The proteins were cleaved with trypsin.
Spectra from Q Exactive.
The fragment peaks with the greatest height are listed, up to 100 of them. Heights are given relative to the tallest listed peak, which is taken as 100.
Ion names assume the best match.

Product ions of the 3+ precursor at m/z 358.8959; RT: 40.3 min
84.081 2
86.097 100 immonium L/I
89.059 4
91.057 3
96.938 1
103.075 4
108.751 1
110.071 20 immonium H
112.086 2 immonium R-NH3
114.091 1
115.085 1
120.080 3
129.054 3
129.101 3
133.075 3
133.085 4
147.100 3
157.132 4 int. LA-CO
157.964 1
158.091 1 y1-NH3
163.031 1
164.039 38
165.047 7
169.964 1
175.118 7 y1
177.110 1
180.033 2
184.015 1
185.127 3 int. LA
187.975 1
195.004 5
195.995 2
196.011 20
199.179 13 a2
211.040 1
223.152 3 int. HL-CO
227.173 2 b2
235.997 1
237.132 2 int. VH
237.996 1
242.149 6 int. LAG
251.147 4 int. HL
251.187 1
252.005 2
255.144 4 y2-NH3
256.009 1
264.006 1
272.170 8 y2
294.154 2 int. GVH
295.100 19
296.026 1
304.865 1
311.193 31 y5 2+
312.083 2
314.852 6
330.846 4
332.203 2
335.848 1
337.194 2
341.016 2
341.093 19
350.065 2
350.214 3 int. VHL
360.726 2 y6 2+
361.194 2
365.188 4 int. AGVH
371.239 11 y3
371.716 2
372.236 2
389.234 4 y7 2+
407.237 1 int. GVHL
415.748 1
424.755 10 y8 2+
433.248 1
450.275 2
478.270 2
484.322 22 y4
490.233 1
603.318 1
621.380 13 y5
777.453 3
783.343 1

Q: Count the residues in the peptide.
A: 10 residues long.

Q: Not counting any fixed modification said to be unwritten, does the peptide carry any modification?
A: No modification to report.

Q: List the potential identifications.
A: ILAGVHLVPR
Match confidence: firm
Runners-up: none close

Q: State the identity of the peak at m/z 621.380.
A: m/z 621.380 is due to y5, that is, the last 5 residues (HLVPR), charge 1+.

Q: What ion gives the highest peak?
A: It is immonium L/I at m/z 86.097: the immonium ion of leucine or isoleucine.